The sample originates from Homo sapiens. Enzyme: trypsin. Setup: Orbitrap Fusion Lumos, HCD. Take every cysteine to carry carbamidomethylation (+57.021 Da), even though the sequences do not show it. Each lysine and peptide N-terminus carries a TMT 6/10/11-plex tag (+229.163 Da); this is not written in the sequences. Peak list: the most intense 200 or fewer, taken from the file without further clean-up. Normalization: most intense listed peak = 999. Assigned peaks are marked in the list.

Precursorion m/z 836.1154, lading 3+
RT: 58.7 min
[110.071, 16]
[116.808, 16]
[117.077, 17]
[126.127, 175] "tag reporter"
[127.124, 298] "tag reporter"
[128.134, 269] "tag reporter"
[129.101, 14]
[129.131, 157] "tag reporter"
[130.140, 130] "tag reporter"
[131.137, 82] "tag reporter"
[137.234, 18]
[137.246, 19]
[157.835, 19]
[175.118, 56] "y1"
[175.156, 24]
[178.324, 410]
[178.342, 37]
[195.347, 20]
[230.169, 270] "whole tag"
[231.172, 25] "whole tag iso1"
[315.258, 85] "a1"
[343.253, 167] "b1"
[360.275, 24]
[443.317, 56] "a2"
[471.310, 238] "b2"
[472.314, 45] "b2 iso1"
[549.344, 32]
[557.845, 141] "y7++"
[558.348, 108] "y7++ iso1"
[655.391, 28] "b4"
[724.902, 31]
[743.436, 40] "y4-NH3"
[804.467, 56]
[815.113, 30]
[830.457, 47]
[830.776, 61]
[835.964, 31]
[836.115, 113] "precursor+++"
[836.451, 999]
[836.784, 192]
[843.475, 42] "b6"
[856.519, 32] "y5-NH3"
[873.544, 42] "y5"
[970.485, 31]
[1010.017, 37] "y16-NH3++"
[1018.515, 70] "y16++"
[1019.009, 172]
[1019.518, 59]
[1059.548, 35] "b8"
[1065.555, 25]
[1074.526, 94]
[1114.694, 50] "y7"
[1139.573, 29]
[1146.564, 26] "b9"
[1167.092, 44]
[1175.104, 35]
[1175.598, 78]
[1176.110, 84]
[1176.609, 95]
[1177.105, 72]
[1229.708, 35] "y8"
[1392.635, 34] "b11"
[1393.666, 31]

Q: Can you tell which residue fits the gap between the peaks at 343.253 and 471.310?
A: With a residue mass of 128.059, glutamine (Q) matches the gap of 128.057.

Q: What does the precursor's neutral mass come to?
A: 2505.324 Da, where the mass equals 3 times (m/z − 1.00728).

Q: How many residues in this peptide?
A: A total of 18 residues.

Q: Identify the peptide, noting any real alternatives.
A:
#1 LQPSSTSESMDQLLNKNR (99%)

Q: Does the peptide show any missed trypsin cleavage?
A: The count is 1, after K16.

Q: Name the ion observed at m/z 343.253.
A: m/z 343.253 represents b1, namely the first residue (L), charge 1+.